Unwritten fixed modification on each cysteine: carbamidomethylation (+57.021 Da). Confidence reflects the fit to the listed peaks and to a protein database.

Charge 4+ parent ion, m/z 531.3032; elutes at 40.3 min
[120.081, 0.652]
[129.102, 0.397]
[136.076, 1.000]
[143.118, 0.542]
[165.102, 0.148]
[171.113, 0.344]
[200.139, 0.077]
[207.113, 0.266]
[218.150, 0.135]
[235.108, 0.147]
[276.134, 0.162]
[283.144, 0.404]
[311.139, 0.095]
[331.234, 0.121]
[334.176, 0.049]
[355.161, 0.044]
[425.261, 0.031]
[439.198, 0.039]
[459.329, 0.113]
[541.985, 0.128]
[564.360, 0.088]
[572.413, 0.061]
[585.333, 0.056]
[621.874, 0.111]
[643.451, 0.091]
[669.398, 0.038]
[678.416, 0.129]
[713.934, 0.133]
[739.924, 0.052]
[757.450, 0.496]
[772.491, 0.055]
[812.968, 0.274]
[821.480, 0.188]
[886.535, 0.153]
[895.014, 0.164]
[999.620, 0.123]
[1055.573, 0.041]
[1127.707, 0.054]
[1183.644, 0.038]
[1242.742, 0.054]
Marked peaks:
* 120.081 = imm. F
* 129.102 = y1-H2O
* 136.076 = imm. Y
* 143.118 = a2
* 171.113 = b2
* 200.139 = y2-H2O
* 207.113 = internal AY-CO
* 218.150 = y2
* 235.108 = internal AY
* 276.134 = internal FQ
* 283.144 = internal YF-CO
* 311.139 = internal YF
* 331.234 = y3
* 334.176 = b3
* 439.198 = internal YFQ
* 459.329 = y4
* 564.360 = y10^2+
* 572.413 = y5
* 621.874 = y11^2+
* 643.451 = y6
* 678.416 = y12^2+
* 713.934 = y13^2+
* 757.450 = y14^2+
* 772.491 = y7
* 812.968 = y15-NH3^2+
* 821.480 = y15^2+
* 886.535 = y8
* 895.014 = y16^2+
* 999.620 = y9
* 1127.707 = y10
* 1242.742 = y11
Sequences that fit: {"VAYFQSALDKLNEAIKLAK": 0.99}
Modifications: none; Calculated mass: 2121.1834 Da; Precursor error: +0.1 ppm; Bond coverage: 16 of 18; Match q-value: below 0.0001; Protein's organism: Homo sapiens; Precursor neutral mass: 2121.184 Da; Order not shown by the fragments: V1-A2, A18-K19

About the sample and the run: Species sampled: Homo sapiens. Proteins were digested with trypsin. The spectra were recorded with HCD fragmentation.